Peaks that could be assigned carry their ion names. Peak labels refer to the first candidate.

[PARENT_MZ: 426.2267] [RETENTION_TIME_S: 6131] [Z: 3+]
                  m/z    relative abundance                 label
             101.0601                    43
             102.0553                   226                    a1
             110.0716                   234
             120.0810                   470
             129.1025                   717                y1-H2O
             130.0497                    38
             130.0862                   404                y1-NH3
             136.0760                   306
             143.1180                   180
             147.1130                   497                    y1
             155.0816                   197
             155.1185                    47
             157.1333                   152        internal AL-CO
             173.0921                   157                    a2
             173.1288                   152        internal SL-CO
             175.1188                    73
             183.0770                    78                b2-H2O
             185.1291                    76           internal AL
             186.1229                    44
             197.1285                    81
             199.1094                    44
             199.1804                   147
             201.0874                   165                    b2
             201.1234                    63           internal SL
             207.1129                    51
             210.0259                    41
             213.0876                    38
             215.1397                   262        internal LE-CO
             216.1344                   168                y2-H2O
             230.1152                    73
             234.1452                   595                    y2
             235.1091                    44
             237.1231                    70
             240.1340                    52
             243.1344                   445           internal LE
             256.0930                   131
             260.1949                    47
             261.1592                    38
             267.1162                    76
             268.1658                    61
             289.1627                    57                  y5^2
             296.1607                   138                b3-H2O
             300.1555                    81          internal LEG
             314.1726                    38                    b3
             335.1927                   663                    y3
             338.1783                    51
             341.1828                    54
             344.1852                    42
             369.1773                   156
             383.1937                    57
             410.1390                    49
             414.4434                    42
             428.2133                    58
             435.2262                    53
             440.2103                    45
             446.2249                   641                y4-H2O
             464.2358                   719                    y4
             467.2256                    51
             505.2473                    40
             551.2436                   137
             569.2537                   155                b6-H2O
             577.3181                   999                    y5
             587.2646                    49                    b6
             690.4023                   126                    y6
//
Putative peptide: EALEGSLLETSK (99%)
PTMs: none; Monoisotopic mass: 1275.6558 Da; Explained intensity: 69%; Bond coverage: 8 of 11; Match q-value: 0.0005; Organism: Helicobacter pylori; Measured neutral mass: 1275.658 Da; Stretches of unproven order: E1-A2, E4-S6

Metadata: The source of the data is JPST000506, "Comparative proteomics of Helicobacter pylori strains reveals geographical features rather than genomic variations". Sample details: organism: Helicobacter pylori. The digestion used trypsin.